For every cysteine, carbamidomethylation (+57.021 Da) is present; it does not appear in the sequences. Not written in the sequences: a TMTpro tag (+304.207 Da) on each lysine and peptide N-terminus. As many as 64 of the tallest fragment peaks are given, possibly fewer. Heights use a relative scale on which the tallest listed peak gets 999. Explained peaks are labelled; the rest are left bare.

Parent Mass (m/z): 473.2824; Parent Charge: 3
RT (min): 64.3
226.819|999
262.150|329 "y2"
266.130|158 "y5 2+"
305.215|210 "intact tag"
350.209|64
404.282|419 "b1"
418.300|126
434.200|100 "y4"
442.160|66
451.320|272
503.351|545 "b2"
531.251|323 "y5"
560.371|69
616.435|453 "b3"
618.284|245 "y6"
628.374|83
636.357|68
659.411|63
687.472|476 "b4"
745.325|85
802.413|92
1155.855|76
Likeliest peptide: VVIAISPGDSR
ID confidence: confident
Bonds covered: 8 of 10; Order taken from the database: G8-D9, S10-R11

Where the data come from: Proteolysis: trypsin. Run on Orbitrap Fusion Lumos.